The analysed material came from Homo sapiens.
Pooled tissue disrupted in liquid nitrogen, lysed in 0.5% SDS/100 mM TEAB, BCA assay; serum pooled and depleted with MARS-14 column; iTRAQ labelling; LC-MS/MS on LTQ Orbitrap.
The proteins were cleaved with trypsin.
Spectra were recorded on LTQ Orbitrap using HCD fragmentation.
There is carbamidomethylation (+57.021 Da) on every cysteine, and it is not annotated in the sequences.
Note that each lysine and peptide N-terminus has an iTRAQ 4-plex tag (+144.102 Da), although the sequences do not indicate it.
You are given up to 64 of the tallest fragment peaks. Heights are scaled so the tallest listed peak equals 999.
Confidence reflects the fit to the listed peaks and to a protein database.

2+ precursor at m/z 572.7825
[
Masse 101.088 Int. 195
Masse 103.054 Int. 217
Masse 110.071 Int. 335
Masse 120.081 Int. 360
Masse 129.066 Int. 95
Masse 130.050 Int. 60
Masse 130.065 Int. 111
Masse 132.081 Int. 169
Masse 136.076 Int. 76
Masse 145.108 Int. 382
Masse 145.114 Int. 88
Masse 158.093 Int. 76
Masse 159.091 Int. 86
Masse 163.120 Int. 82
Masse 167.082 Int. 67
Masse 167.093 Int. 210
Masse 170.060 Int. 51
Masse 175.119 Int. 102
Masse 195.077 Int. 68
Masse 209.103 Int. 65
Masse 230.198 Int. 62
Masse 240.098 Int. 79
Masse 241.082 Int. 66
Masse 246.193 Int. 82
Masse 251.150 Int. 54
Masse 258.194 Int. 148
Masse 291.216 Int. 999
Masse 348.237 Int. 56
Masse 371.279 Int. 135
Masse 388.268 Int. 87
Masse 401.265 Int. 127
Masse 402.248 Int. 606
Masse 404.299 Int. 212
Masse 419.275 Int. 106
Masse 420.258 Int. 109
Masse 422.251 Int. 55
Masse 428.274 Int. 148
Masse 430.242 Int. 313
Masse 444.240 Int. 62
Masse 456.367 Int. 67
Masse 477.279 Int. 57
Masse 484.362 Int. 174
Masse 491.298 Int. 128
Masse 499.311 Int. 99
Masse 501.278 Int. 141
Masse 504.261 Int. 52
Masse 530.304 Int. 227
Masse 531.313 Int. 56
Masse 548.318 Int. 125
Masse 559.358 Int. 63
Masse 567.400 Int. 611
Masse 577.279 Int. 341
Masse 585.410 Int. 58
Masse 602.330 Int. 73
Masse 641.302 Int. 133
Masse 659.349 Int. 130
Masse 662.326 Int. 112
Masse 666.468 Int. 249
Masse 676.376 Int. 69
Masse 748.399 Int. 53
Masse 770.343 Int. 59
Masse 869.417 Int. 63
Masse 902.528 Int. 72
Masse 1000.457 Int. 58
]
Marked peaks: 120.081 (imm. F); 145.108 (intact tag); 158.093 (y1-NH3); 175.119 (y1); 504.261 (b3); 641.302 (y5); 770.343 (y6); 869.417 (y7)
Call: MVEGFFDR, probability 90%
Modified residues: only the fixed ones
Elemental formula: C49[13C]3H77N12[15N]O14S
Monoisotopic mass: 1143.5505 Da
Mass error: -0.0 ppm
Explained intensity: 13%
Bond coverage: 4 of 7
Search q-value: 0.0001
Observed mass: 1143.550 Da
Order not fixed by the main ion series: G4-D7